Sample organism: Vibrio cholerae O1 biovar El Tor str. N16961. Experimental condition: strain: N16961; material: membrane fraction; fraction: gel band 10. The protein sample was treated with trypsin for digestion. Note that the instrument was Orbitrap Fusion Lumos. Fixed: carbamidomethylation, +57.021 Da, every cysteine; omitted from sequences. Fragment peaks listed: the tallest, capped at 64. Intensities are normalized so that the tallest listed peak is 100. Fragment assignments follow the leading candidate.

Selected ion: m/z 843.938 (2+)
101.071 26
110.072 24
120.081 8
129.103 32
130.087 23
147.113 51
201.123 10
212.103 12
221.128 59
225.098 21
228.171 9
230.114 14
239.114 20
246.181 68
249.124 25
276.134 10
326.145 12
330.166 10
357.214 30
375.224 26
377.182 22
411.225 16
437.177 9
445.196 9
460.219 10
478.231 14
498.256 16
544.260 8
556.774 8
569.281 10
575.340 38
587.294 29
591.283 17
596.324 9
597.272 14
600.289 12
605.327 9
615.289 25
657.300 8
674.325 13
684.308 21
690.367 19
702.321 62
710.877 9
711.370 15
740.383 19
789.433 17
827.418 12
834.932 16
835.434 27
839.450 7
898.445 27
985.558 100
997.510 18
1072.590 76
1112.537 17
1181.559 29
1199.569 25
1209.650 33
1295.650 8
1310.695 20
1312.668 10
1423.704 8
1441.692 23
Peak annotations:
y1 147.113
y2 246.181
y3 375.224
y5 575.340
y6 690.367
y7 789.433
y9 985.558
y10 1072.590
y11 1209.650
y11(2+) 605.327
y12 1310.695
b2 249.124
b3 377.182
b4 478.231
b5 615.289
b6 702.321
b8 898.445
b9 997.510
b10 1112.537
b10(2+) 556.774
b11 1199.569
b11(2+) 600.289
b13 1441.692
y1-H2O 129.103
y1-NH3 130.087
y2-H2O 228.171
y3-H2O 357.214
y11-H2O(2+) 596.324
y13-H2O(2+) 710.877
y13-NH3(2+) 711.370
b4-H2O 460.219
b5-H2O 597.272
b6-H2O 684.308
b11-H2O 1181.559
b11-H2O(2+) 591.283
a2 221.128
a5 587.294
a6 674.325
precursor-H2O(2+) 834.932
internal SI 201.123
internal QT-H2O 212.103
internal HS 225.098
internal QT 230.114
internal TH 239.114
internal FQ 276.134
internal THS 326.145
internal SIE 330.166
internal PVVD 411.225
internal DSIE 445.196
internal PVVDS 498.256
Q immonium 101.071
H immonium 110.072
F immonium 120.081
precursor-H2O(2+)+i 835.434
Leading candidate: TFQTHSPVVDSIEVK [0.99]
PTMs: none | Molecular formula: C75H119N19O25 | Monoisotopic mass: 1685.8625 Da | Intensity explained: 93% | Cleavages seen: 12 of 14 | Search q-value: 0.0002 | Protein match: Large ribosomal subunit protein bL19 (rplS, Q9KUF7) | Observed mass: 1685.861 Da